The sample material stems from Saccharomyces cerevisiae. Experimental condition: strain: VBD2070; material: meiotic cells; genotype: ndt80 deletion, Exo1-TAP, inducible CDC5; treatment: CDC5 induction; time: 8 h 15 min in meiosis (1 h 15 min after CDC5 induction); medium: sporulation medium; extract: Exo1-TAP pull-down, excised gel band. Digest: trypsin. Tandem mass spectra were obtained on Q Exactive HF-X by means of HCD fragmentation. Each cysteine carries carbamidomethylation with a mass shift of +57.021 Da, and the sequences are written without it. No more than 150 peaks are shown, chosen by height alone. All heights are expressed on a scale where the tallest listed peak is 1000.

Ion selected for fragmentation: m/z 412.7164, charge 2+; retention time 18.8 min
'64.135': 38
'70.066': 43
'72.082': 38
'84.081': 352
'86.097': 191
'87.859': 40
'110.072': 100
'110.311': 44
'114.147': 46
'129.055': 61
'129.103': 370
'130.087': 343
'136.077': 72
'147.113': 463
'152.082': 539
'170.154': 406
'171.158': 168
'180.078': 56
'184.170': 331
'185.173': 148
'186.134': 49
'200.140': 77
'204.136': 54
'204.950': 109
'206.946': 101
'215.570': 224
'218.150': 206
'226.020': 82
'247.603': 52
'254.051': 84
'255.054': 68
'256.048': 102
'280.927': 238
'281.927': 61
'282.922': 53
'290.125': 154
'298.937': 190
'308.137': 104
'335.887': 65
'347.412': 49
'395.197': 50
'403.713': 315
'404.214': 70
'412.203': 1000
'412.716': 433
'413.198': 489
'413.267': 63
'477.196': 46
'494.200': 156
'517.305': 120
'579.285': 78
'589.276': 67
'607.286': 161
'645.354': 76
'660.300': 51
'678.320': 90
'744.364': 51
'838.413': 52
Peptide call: [+42.0106]-HQEGLAK (prob. 0.90)
Mods: acetylation on the N-terminus
Precursor mass error: -0.7 ppm
Matched intensity: 49%
Bonds covered: 5 of 6
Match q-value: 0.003
Protein: 26S proteasome regulatory subunit RPN2 (RPN2, P32565)
Organism: Saccharomyces cerevisiae
Residues the ladder does not order: E3-G4
What each peak is: 147.11 y(1), 218.15 y(2), 517.31 y(5), 645.35 y(6), 180.08 b(1), 308.14 b(2), 494.20 b(4), 247.60 b(4)++, 607.29 b(5), 678.32 b(6), 129.10 y(1)-H2O, 130.09 y(1)-NH3, 200.14 y(2)-H2O, 290.13 b(2)-H2O, 589.28 b(5)-H2O, 660.30 b(6)-H2O, 152.08 a(1), 403.71 parent-H2O++, 412.72 parent++, 84.08 immonium K-NH3, 86.10 immonium L/I, 110.07 immonium H, 404.21 parent-H2O++ isotope